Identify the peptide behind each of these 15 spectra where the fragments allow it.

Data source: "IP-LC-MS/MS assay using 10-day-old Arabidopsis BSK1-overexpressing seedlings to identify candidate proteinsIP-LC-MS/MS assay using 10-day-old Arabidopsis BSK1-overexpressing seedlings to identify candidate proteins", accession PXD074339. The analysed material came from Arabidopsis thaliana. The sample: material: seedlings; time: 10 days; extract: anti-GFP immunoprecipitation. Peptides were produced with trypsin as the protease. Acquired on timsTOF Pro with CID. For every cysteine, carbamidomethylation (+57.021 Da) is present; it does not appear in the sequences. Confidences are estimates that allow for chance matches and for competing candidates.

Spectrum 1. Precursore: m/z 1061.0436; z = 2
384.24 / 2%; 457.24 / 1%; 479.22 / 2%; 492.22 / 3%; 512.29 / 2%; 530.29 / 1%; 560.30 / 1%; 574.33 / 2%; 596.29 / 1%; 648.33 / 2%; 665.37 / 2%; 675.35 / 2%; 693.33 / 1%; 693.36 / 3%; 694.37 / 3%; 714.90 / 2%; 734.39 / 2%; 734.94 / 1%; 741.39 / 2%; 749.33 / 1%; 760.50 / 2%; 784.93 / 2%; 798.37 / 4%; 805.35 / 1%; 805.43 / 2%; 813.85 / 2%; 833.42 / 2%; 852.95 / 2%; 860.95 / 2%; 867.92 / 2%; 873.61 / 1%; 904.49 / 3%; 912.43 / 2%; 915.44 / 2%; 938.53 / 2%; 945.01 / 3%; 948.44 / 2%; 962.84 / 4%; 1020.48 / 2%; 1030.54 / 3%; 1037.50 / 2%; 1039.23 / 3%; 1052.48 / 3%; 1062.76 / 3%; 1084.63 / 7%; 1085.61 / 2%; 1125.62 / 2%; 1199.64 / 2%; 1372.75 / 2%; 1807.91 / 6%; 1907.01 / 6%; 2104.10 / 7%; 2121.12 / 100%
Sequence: TIVSEYGTADPDLLEEKLK
Conf.: 90%
Calculated mass: 2120.0889 Da
Precursor mass error: -7.7 ppm
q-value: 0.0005
Order not fixed by the main ion series: T1-I2, G7-D10, P11-K19
Labelled peaks:
2121.12	precursor
1084.63	y9
1807.91	y16
1907.01	y17
693.36	b6
714.90	y13^2
833.42	b8-H2O
512.29	b5-H2O
860.95	y15^2
1037.50	b10
675.35	b6-H2O
530.29	b5

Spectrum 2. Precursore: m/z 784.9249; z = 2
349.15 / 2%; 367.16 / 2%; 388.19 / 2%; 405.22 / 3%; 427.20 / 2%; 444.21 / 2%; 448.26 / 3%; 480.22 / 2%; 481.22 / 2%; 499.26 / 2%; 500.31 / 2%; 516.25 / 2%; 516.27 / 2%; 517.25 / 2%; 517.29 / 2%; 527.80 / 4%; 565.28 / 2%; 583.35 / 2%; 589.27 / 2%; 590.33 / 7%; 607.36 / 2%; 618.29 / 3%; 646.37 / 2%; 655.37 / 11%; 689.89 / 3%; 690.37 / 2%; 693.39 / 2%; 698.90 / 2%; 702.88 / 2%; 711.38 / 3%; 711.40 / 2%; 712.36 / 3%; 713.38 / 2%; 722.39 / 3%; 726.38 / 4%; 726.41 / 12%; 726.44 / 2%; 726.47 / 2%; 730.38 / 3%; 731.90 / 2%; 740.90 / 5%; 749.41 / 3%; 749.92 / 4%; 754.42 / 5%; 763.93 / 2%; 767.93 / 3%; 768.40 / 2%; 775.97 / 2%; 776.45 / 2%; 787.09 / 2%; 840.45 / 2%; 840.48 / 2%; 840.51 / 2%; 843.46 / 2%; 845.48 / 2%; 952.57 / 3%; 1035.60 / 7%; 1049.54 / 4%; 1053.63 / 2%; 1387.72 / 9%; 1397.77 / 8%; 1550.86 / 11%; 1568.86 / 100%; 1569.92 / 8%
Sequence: ATSQQTLLAHADGKK
Conf.: 99%
Calculated mass: 1567.8318 Da
Precursor mass error: +2.2 ppm
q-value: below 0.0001
Order not fixed by the main ion series: T2-S3, A9-K15
Labelled peaks:
1568.86	precursor
655.37	y12^2
1035.60	y10-H2O
740.90	y14-NH3^2
749.92	y14^2 isotope
749.41	y14^2
730.38	b7
689.89	y13-H2O^2
712.36	b7-H2O
952.57	y9
646.37	y12-H2O^2
690.37	y13-NH3^2
517.29	b10-H2O^2
388.19	b4
1053.63	y10
516.25	b5
843.46	b8
702.88	b14-H2O^2

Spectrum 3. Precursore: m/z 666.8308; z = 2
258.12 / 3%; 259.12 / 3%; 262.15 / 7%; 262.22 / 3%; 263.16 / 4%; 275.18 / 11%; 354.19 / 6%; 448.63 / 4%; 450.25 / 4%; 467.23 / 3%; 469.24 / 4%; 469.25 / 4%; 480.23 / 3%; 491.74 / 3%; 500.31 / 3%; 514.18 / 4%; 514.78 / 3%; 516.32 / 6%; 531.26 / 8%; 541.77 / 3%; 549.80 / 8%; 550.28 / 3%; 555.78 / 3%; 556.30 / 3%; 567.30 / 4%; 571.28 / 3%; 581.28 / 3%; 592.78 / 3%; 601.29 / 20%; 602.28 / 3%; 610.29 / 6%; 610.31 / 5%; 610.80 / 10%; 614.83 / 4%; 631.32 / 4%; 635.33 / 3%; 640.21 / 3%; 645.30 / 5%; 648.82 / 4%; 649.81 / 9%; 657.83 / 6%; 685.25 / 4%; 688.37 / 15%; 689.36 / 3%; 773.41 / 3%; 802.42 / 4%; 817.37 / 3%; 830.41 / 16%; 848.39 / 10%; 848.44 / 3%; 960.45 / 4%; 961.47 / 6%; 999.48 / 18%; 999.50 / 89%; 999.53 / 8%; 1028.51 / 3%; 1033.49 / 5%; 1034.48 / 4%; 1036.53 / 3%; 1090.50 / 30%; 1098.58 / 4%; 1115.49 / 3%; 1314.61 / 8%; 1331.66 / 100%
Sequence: AYVPEKNPGDSR
Conf.: 90%
Calculated mass: 1331.6470 Da
Precursor mass error: +0.1 ppm
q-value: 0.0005
Order not fixed by the main ion series: P4-E5, G9-D10, S11-R12
Labelled peaks:
999.48	y9
688.37	b6
549.80	y10^2
531.26	y5
262.15	y2
657.83	precursor-H2O^2
645.30	y6
631.32	y11^2
802.42	b7
450.25	b8^2
1098.58	y10
571.28	b11-NH3^2
773.41	y7
491.74	y9-NH3^2

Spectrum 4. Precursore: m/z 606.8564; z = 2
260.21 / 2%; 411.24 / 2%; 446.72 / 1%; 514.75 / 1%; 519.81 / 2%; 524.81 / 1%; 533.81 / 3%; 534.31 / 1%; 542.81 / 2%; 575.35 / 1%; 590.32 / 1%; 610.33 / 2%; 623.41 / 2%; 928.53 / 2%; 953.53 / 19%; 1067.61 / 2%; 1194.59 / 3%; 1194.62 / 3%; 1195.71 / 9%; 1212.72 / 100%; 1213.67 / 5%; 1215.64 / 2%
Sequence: KRQPISQDLK
Conf.: 90%
Calculated mass: 1211.6986 Da
Precursor mass error: -0.3 ppm
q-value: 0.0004
Order not fixed by the main ion series: R2-I5, S6-D8, L9-K10
Labelled peaks:
953.53	b8
623.41	b5
542.81	y9^2
590.32	y5

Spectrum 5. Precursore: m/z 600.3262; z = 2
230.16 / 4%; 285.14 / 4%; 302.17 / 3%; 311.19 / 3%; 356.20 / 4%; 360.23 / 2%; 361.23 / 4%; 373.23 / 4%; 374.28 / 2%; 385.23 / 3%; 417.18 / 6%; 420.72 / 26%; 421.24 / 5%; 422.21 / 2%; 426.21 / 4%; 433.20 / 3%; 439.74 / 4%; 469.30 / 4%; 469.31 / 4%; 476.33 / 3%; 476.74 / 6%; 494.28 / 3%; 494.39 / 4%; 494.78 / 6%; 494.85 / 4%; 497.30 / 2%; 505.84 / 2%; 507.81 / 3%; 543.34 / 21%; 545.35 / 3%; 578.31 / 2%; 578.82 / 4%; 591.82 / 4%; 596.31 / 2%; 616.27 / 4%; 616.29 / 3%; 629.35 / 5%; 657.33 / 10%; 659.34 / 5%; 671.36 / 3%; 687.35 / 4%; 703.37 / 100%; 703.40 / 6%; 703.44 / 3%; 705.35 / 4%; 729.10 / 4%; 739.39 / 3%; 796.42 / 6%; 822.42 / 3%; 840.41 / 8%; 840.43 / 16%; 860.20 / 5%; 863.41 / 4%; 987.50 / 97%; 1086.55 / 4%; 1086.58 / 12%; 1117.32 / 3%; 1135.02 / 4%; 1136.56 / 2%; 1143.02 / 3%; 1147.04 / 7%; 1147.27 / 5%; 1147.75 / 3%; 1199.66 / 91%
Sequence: LVFHCGITPR
Conf.: 99%
Calculated mass: 1198.6281 Da
Precursor mass error: +8.1 ppm
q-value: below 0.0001
Order not fixed by the main ion series: G6-I7, T8-R10
Labelled peaks:
703.37	y6
987.50	y8
1199.66	precursor
420.72	y7^2
543.34	y5
840.43	y7
1086.58	y9
657.33	b5
356.20	y3-NH3
591.82	precursor-NH3^2
469.30	a4
373.23	y3
822.42	y7-H2O
360.23	b3
497.30	b4

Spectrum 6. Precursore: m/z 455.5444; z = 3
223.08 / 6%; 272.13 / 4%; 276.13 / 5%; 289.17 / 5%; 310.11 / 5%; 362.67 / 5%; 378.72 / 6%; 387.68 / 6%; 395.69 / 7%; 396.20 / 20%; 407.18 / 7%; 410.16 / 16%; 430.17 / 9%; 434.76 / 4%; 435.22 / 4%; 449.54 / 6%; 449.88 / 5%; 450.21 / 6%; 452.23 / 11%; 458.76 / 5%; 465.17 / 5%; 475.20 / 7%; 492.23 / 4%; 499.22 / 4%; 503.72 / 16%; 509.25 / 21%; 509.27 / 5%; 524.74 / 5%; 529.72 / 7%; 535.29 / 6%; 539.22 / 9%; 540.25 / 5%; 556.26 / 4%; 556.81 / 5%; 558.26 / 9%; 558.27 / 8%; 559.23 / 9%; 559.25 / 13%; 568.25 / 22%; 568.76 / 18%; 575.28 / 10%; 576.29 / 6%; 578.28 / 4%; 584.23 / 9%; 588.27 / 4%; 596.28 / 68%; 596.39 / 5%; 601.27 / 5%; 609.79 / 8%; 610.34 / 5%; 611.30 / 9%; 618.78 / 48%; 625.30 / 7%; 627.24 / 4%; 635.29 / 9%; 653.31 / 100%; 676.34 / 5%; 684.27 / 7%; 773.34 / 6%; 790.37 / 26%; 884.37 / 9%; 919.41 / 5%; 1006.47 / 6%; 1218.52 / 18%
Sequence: KTESEHGSGYGGR
Conf.: 99%
Calculated mass: 1363.6117 Da
Precursor mass error: -0.2 ppm
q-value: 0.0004
Order not fixed by the main ion series: K1-T2, Y10-R13
Labelled peaks:
653.31	y7
596.28	y6
790.37	y8
568.25	y11^2
509.25	y5
1218.52	y12-H2O
503.72	y10^2
452.23	y4
575.28	b5
635.29	y7-H2O
395.69	y8^2
450.21	precursor-NH3^3 isotope
773.34	y8-NH3
449.88	precursor-NH3^3
919.41	y9
578.28	y6-H2O
492.23	y5-NH3

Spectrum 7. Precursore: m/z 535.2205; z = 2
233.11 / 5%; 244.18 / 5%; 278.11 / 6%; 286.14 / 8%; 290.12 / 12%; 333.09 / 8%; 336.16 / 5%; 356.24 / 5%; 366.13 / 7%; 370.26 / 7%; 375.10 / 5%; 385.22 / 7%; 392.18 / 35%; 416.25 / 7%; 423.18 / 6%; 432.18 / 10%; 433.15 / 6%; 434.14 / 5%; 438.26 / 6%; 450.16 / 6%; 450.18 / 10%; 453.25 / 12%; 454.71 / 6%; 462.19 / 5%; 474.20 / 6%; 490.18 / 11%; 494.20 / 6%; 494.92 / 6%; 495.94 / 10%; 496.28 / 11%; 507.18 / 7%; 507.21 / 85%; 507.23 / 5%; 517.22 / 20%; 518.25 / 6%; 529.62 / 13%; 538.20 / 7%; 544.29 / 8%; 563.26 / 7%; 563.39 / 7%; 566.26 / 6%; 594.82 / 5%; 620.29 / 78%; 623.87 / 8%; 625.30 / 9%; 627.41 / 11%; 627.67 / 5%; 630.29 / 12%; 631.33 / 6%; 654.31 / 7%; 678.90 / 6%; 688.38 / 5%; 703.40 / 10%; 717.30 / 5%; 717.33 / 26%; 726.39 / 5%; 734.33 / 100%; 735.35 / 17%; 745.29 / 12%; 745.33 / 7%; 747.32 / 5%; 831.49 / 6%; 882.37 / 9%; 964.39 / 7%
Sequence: DGYNLDGCR
Conf.: 99%
Calculated mass: 1068.4295 Da
Precursor mass error: -2.8 ppm
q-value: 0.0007
Order not fixed by the main ion series: D1-Y3, G7-R9
Labelled peaks:
734.33	y6
507.21	y4
620.29	y5
392.18	y3
490.18	y4-NH3
333.09	DGC internal
563.26	b5
433.15	b4-NH3
450.16	b4
717.30	y6-NH3

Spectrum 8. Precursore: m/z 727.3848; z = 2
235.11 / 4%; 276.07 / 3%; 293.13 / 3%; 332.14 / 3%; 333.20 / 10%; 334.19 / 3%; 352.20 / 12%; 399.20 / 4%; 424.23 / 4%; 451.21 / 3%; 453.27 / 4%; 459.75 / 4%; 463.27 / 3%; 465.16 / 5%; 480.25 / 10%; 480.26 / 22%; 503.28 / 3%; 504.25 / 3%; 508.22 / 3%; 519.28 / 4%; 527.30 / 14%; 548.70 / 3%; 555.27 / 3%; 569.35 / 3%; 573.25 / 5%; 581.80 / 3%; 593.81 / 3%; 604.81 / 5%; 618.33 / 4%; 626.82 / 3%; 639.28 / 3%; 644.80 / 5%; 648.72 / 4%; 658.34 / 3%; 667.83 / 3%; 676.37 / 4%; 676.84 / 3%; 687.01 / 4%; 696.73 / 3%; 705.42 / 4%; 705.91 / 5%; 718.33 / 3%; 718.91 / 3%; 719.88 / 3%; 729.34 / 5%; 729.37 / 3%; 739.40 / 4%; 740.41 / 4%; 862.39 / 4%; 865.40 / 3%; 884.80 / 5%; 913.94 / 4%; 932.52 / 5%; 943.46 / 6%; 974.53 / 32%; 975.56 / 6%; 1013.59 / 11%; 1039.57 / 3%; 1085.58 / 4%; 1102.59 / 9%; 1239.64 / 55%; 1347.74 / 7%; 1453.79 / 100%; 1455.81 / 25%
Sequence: TLHQPSVATWWK
Conf.: 90%
Calculated mass: 1452.7514 Da
Precursor mass error: +2.5 ppm
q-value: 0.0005
Order not fixed by the main ion series: T1-L2, P5-T9, W11-K12
Labelled peaks:
1239.64	y10
974.53	y8
480.26	b4
352.20	b3
333.20	y2
1102.59	y9
519.28	y3
1085.58	y9-NH3
334.19	b3-H2O

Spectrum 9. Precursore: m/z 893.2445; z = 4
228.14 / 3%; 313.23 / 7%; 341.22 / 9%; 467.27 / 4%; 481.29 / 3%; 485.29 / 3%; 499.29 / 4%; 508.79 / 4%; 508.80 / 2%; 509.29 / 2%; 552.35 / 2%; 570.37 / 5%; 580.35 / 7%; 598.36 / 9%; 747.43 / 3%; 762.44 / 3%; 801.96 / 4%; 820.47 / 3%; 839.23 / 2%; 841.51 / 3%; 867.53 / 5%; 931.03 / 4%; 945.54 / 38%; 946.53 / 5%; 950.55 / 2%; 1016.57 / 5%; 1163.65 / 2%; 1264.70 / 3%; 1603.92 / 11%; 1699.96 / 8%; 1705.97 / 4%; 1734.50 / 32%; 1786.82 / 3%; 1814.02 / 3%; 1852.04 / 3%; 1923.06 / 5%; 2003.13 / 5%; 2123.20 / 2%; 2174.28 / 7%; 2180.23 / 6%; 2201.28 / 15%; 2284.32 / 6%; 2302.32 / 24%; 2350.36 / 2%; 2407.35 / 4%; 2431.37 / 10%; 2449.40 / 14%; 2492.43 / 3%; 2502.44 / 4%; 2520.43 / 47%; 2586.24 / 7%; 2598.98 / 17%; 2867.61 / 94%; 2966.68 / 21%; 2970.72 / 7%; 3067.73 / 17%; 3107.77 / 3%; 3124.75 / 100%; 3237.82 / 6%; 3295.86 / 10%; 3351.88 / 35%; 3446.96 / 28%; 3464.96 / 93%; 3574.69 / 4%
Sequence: YISQTKKPIAHITPSRTDLGLKPAPVMASFSSK
Conf.: 60%
Labelled peaks:
2449.40	b22
1603.92	y30^2
2431.37	b22-H2O
1923.06	b17
946.53	b8
1264.70	b23-H2O^2
950.55	y27^3

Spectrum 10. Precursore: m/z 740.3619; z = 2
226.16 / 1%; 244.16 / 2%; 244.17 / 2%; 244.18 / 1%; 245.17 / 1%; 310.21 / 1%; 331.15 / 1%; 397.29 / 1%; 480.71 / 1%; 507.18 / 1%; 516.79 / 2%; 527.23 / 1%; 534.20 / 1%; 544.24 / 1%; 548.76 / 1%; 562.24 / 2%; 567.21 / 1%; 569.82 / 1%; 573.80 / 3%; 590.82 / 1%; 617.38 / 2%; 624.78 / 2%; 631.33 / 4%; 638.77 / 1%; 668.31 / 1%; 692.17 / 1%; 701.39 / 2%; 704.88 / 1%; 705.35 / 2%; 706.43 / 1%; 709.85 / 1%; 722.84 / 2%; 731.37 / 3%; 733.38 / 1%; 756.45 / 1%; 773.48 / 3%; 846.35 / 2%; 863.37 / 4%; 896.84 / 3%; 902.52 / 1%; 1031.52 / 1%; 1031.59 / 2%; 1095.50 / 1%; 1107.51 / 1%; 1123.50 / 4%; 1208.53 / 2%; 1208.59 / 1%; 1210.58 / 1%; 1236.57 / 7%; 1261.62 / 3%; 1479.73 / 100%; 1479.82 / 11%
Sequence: AFDDEERPYLPK
Conf.: 90%
Calculated mass: 1478.7042 Da
Precursor mass error: +3.4 ppm
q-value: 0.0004
Order not fixed by the main ion series: A1-F2, D4-E5, P11-K12
Labelled peaks:
1479.73	precursor
1236.57	b10
863.37	b7
1123.50	b9
731.37	precursor-H2O^2
1261.62	y10
573.80	y9^2
773.48	y6
617.38	y5
244.17	y2
846.35	b7-NH3
562.24	b9^2
902.52	y7
226.16	y2-H2O
480.71	b8^2
756.45	y6-NH3

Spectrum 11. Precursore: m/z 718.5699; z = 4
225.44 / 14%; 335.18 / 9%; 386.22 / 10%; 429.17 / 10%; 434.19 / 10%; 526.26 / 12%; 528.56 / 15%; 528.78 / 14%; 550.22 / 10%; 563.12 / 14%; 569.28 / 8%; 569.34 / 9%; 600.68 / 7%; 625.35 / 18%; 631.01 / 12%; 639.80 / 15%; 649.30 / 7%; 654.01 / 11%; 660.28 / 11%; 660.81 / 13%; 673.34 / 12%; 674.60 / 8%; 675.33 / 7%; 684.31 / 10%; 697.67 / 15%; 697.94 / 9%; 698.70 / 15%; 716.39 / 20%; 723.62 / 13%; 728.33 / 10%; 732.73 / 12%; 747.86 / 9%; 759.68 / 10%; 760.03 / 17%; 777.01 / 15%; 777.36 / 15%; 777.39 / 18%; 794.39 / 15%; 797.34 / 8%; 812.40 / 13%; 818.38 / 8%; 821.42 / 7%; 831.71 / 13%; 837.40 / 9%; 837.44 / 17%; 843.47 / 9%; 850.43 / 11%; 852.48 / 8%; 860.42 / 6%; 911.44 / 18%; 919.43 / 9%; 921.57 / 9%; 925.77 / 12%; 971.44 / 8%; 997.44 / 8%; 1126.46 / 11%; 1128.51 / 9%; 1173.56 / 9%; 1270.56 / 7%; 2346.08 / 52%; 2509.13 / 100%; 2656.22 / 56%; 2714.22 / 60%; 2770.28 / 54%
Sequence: TGGFYACNRYEVAKQEGQYDETER
Conf.: 60%
Labelled peaks:
2509.13	y20
2656.22	y21
2770.28	y23
2346.08	y19
1126.46	y9
660.28	b11^2
1173.56	y19^2
997.44	y8
649.30	y5

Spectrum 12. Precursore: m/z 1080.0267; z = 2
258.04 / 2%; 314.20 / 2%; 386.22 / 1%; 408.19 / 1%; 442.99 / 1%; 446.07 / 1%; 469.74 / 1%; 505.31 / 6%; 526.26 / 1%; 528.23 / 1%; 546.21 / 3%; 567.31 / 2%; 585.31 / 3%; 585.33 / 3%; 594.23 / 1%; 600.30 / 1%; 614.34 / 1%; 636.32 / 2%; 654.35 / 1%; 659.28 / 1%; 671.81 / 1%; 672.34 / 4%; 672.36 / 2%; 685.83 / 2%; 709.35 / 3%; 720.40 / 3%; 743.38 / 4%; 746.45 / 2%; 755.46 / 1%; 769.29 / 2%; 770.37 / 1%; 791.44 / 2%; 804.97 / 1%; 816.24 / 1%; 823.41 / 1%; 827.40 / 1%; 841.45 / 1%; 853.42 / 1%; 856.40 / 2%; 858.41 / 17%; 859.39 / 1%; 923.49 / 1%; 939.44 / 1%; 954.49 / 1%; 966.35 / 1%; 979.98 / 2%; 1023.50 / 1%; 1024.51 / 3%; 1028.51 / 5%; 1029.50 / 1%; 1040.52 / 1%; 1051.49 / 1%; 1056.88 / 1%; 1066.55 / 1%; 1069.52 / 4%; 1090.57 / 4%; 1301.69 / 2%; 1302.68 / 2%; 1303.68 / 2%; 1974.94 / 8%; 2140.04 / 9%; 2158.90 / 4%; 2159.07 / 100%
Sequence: IAQGSQSADPNPAMASQTASVK
Conf.: 90%
Calculated mass: 2158.0324 Da
Precursor mass error: +3.0 ppm
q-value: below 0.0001
Order not fixed by the main ion series: Q3-Q6, P10-N11, P12-M14, S16-Q17, T18-K22
Labelled peaks:
2159.07	precursor
858.41	b9
1974.94	y20
505.31	y5
1090.57	y11
672.34	b7
743.38	b8
585.31	b6
720.40	y7
791.44	y8
1023.50	y21^2
1051.49	b11-H2O

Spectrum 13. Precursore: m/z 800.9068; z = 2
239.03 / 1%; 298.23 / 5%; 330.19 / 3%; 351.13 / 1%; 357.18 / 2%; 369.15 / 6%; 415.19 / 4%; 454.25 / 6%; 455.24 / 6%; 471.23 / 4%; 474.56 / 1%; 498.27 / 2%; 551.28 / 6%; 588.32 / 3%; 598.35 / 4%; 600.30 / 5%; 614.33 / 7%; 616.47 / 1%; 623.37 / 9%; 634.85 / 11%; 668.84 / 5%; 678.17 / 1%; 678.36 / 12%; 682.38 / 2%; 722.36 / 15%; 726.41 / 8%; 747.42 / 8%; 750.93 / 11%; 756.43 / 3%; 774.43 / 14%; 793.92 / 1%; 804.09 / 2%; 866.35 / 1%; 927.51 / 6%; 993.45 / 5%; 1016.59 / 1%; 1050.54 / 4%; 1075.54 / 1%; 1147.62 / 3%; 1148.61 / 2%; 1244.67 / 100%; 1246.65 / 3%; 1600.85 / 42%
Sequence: IDQPPFEYLSHVR
Conf.: 90%
Calculated mass: 1599.8045 Da
Precursor mass error: -3.4 ppm
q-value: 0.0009
Order not fixed by the main ion series: I1-Q3, F6-E7, Y8-L9, S10-R13
Labelled peaks:
1244.67	y10
774.43	y6
551.28	b5
1050.54	y8
756.43	y6-H2O
357.18	b3
498.27	y4

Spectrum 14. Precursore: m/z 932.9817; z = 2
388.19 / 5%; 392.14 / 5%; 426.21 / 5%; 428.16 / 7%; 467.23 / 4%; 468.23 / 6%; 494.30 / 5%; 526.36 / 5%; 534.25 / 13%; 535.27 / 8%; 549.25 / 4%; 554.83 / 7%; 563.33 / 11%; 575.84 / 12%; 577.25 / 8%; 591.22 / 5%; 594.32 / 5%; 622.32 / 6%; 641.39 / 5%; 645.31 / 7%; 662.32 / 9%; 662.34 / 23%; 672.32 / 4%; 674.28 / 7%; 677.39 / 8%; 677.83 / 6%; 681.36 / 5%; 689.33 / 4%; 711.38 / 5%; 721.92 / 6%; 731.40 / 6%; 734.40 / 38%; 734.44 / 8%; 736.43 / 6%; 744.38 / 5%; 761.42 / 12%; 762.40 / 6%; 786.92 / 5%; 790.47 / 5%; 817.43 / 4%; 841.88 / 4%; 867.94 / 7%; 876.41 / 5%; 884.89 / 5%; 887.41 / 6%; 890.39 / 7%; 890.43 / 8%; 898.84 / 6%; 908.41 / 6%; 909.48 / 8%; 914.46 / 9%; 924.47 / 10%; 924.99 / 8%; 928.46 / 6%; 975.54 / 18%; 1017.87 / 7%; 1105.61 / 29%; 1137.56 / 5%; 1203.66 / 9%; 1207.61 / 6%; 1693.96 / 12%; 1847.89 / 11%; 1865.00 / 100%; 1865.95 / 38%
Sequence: LYEQQVEQLGNFQLR
Conf.: 90%
Calculated mass: 1863.9479 Da
Precursor mass error: +0.5 ppm
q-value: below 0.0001
Order not fixed by the main ion series: L1-Q4, V6-E7, Q8-L9, G10-N11, F12-R15
Labelled peaks:
734.40	y6
975.54	y8
534.25	b4
563.33	y4
924.47	precursor-NH3^2
662.32	b5
1203.66	y10
890.43	b7
388.19	b3-H2O

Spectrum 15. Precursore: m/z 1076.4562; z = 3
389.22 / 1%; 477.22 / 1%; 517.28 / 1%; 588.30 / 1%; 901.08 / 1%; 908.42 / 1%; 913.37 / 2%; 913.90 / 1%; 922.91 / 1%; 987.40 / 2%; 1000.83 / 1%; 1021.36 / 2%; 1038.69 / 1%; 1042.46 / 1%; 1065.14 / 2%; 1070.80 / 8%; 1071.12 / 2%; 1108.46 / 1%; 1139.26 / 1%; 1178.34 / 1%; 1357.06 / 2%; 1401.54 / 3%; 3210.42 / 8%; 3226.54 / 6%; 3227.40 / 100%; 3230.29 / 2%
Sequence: GSPRVEGDEDEDDVDDIENEFNYAQGANK
Conf.: 60%
Labelled peaks:
3227.40	precursor
1070.80	precursor-NH3^3
1401.54	b13
913.37	b17-H2O^2
1357.06	y24-H2O^2
1108.46	b20^2
389.22	y4
913.90	y16^2
1042.46	b10
588.30	y6
517.28	y5